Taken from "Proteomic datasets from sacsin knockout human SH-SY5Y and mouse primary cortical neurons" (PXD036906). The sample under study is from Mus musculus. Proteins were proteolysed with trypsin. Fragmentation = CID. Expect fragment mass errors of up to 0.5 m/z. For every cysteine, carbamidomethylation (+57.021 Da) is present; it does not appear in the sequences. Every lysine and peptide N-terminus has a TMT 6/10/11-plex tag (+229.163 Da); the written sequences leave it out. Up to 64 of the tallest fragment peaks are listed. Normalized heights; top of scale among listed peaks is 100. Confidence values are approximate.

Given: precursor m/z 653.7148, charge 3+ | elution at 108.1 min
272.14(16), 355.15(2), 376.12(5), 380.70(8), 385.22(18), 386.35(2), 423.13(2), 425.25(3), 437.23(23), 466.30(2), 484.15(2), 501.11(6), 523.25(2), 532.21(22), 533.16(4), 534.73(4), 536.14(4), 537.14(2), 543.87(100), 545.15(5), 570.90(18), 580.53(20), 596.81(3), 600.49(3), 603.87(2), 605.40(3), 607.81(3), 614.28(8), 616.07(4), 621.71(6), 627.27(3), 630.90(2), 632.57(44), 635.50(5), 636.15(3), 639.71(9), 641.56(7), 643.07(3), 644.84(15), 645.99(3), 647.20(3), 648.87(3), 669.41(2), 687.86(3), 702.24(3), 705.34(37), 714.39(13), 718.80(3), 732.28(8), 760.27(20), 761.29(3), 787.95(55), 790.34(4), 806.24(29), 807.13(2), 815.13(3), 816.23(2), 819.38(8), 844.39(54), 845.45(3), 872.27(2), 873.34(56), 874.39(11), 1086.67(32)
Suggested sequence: SLCGLIPGLSSIFLPR, confident, 99%
Precursor error: -0.0 ppm | Explained intensity: 69% | Bonds covered: 8 of 15 | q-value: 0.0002 | From protein: Zinc transporter 6 (Slc30a6, Q8BJM5) | Species: Mus musculus | Measured neutral mass: 1958.123 Da | Residues the ladder does not order: S1-G4, P7-L9, S11-I12, P15-R16
Interpreted peaks: y10++ = 543.87, b6 = 873.34, b13++ = 787.95, b14++ = 844.39, b12-H2O++ = 705.34, y10 = 1086.67, b6++ = 437.23, y4 = 532.21, b5 = 760.27, y3 = 385.22, b9++ = 570.90, y2 = 272.14, b12++ or y6-H2O = 714.39, b6 isotope = 874.39, y6 = 732.28, b10++ = 614.28, b5++ = 380.70, y7 = 819.38, y4 isotope = 533.16, b4 = 647.20, y5-H2O = 627.27, b5 isotope = 761.29, y11++ = 600.49, y3 isotope = 386.35